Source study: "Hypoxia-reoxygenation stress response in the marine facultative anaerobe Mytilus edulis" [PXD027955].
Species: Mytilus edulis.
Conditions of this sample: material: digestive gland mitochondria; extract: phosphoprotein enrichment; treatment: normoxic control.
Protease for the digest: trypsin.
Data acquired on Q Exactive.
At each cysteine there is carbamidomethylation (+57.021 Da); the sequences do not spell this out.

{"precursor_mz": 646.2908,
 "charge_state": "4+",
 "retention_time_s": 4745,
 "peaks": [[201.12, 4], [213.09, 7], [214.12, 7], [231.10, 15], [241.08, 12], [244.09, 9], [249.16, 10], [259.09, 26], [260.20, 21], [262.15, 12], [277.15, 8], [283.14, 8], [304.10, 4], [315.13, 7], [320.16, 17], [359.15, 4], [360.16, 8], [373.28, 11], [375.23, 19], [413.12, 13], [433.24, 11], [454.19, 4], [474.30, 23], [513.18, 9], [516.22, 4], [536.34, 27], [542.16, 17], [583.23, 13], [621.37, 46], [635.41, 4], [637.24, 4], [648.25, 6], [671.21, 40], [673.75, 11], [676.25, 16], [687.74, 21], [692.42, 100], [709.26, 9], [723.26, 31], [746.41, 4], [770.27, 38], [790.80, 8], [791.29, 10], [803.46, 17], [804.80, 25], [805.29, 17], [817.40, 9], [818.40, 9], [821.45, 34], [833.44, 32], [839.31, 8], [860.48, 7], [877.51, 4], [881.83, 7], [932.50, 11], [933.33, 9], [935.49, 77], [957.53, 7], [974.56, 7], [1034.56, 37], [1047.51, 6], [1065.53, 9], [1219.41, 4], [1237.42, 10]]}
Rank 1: DCHEEVYCGSHAYPGQGVYLLK
Confidence in the match: confident, 99%
Precursor mass error: -1.0 ppm
Share of listed intensity explained: 35%
Bonds covered: 15 of 21
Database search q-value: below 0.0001
Protein's organism: Mytilus edulis
Order not fixed by the main ion series: D1-H3, C8-S10, Q16-G17, L21-K22
Annotated peaks:
* 260.20 = y2
* 373.28 = y3
* 536.34 = y4
* 635.41 = y5
* 877.51 = y8
* 974.56 = y9
* 413.12 = b3
* 542.16 = b4
* 671.21 = b5
* 770.27 = b6
* 933.33 = b7
* 1237.42 = b10
* 687.74 = b11++
* 723.26 = b12++
* 804.80 = b13++
* 881.83 = b15++
* 803.46 = y7-NH3
* 860.48 = y8-NH3
* 957.53 = y9-NH3
* 1219.41 = b10-H2O
* 283.14 = internal PGQ
* 320.16 = internal GVY
* 433.24 = internal GVYL